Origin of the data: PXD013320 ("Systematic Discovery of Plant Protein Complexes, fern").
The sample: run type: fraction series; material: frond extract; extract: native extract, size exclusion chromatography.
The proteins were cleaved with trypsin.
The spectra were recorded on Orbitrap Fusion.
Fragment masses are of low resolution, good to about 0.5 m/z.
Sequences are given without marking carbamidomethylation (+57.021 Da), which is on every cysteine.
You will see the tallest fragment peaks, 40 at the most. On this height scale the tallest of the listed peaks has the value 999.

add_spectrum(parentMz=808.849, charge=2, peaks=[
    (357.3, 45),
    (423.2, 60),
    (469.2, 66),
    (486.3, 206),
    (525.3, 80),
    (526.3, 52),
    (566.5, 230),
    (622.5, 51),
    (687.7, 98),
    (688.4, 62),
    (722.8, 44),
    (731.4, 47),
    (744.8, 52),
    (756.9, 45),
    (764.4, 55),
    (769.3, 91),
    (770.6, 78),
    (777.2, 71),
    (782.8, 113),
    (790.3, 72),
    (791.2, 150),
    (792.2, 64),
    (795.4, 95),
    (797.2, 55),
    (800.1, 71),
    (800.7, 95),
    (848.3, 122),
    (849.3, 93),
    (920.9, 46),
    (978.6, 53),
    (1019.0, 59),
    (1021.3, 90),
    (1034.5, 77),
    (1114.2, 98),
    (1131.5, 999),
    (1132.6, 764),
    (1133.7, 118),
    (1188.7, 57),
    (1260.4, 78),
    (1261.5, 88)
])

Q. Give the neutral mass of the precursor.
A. The expression (m/z − 1.00728) × 2 evaluates to 1615.683 Da.

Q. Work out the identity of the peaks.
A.
- b3, 357.3
- b4-NH3, 469.2
- b4, 486.3
- y5, 525.3
- y10^2, 566.5
- y12^2, 687.7
- y6, 688.4
- b7, 769.3
- precursor-NH3^2, 800.7
- y7, 848.3
- y9, 1034.5
- y10, 1131.5
- y10+i, 1132.6
- y11, 1260.4

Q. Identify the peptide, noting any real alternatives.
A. LENEPGECYGSYAK (prob. 99%)